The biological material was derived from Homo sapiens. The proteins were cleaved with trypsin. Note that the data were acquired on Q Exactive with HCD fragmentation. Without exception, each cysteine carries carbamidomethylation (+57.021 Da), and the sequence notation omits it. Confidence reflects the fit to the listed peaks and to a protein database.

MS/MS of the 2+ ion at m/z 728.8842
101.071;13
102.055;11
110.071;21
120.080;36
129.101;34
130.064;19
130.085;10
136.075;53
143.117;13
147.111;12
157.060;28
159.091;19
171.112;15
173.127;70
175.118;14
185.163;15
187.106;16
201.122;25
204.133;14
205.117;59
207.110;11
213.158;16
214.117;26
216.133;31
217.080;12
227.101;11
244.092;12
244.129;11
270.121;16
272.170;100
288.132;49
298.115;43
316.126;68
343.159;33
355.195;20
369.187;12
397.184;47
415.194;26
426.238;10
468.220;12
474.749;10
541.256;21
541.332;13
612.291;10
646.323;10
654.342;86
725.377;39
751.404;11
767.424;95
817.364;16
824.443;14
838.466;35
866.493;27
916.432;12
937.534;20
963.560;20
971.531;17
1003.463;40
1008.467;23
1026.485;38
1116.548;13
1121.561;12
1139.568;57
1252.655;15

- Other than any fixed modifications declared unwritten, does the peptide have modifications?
  No modifications to list.

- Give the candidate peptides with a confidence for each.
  {"EWVAPEKADIIVS": "99%"}

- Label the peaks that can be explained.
  102.055 = a1 | 159.091 = imm W | 187.106 = y2-H2O | 205.117 = y2 | 288.132 = a2 | 298.115 = b2-H2O | 316.126 = b2 | 355.195 = internal PEK | 397.184 = b3-H2O | 415.194 = b3 | 468.220 = b4-H2O | 541.256 = internal PEKAD | 654.342 = internal PEKADI | 971.531 = y9 | 1008.467 = b9-H2O | 1026.485 = b9 | 1121.561 = b10-H2O | 1139.568 = b10 | 1252.655 = b11